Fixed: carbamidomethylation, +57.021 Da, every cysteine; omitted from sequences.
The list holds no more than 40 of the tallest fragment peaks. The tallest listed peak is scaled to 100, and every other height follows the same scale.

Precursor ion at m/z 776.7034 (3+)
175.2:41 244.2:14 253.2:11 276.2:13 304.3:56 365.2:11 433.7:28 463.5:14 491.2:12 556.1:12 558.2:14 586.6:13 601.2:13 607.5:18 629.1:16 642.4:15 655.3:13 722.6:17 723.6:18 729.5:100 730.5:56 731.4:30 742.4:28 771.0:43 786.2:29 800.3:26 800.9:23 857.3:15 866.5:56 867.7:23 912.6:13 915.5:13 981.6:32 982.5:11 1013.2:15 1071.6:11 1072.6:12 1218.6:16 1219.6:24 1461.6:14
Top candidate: RINNEDN(+0.98)SQFKDHPTLNER
Est. probability: 50%
Lower-ranked matches: RINNEDNSQFKDHPTLN(+0.98)ER (confidence 20%); RINNEDNSQ(+0.98)FKDHPTLNER (confidence 10%); RINN(+0.98)EDNSQFKDHPTLNER (confidence 10%)
The doubt is over which residue is modified.
Source protein: Serine/threonine-protein kinase tousled-like 1 (TLK1, Q9UKI8) | Protein positions: 437-455 | Taxon: Homo sapiens
Marked peaks under the best match:
175.2 41 y1
244.2 14 unassigned
253.2 11 b2-NH3
276.2 13 unassigned
304.3 56 y2
365.2 11 unassigned
433.7 28 y7 2+
463.5 14 unassigned
491.2 12 unassigned
556.1 12 unassigned
558.2 14 unassigned
586.6 13 unassigned
601.2 13 b10-H2O 2+
607.5 18 unassigned
629.1 16 y10 2+
642.4 15 unassigned
655.3 13 unassigned
722.6 17 unassigned
723.6 18 unassigned
729.5 100 y6
730.5 56 y6 13C
731.4 30 unassigned
742.4 28 b6
771.0 43 precursor-H2O 3+
786.2 29 unassigned
800.3 26 b13 2+
800.9 23 unassigned
857.3 15 unassigned
866.5 56 y7
867.7 23 y7 13C
912.6 13 unassigned
915.5 13 unassigned
981.6 32 y8
982.5 11 y8 13C
1013.2 15 b17 2+
1071.6 11 unassigned
1072.6 12 b9
1218.6 16 unassigned
1219.6 24 b10
1461.6 14 unassigned

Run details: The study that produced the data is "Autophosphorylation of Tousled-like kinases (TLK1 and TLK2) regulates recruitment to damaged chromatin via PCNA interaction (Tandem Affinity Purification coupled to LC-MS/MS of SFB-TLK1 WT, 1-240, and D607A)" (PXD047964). The biological material was derived from Homo sapiens. Conditions of this sample: strain: HEK293T; material: cells; treatment: tandem affinity purification with SFB-TLK1 bait; extract: streptavidin and S-protein affinity purified complexes. Protease used: trypsin. The experiment used Orbitrap Fusion Lumos as its mass spectrometer. Fragment masses are of low resolution, good to about 0.5 m/z.